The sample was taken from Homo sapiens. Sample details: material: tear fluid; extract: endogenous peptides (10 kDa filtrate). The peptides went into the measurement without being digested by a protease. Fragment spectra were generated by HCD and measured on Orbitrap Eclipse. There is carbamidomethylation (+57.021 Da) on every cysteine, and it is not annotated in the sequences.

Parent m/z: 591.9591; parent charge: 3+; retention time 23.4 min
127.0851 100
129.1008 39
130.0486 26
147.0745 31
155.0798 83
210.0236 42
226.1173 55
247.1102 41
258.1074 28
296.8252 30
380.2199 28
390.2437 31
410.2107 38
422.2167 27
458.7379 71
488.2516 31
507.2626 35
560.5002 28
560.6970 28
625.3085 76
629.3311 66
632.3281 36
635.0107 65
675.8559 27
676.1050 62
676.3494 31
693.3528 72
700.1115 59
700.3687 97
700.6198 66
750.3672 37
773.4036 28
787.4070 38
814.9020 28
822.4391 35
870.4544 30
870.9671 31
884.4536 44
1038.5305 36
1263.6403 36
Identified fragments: 147.07 (y1 +Q), 488.25 (b4), 625.31 (b5 +H), 410.21 (b7++ +PP), 458.74 (b8++ +P), 507.26 (b9++ +P), 629.33 (b11++ +PF), 693.35 (b12++ +Q), 750.37 (b13++ +N), 130.05 (y1-NH3), 258.11 (y2-NH3)
First choice: GHHRHPPPPPFQNQQ (99%)
Mods: none
Elemental formula: C79H112N28O20
Theoretical neutral mass: 1772.8608 Da
Matched intensity: 29%
Source protein: Proline-rich protein 4 (PRR4, Q16378)
Residues: 78-92
Organism: Homo sapiens
Order taken from the database: G1-R4, P10-F11